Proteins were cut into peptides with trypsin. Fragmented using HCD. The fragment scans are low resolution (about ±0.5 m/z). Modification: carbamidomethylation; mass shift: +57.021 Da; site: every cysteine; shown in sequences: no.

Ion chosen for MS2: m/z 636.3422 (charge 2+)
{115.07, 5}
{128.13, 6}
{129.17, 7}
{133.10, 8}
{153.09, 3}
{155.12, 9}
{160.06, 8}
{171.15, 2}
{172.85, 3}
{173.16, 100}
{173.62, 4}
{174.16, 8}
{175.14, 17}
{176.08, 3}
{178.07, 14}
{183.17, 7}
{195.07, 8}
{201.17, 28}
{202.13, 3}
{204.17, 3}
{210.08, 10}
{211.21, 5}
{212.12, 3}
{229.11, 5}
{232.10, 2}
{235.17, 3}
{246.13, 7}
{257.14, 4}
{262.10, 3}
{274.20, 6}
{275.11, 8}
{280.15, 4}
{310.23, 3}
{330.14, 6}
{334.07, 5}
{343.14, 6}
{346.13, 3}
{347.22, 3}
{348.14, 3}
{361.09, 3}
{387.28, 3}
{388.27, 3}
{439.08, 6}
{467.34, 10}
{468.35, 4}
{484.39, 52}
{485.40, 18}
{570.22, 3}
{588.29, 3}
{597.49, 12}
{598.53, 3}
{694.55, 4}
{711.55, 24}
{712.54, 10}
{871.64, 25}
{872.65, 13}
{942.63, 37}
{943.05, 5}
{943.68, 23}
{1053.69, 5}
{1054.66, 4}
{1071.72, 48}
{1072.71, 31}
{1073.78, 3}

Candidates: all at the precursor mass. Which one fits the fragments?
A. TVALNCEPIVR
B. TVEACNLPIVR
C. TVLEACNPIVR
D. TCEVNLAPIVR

Answer: B

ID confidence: very strong
Assigned peaks:
  173.16 a(2)
  484.39 y(4)
  1071.72 y(9)
  942.63 y(8)
  1072.71 y(9) iso1
  201.17 b(2)
  871.64 y(7)
  711.55 y(6)
  485.40 y(4) iso1
  175.14 y(1)
  872.65 y(7) iso1
  597.49 y(5)
  712.54 y(6) iso1
  467.34 y(4)-NH3
  183.17 b(2)-H2O
  330.14 b(3)
  274.20 y(2)
  1053.69 y(9)-H2O
  694.55 y(6)-NH3
  468.35 y(4)-NH3 iso1
  598.53 y(5) iso1
  387.28 y(3)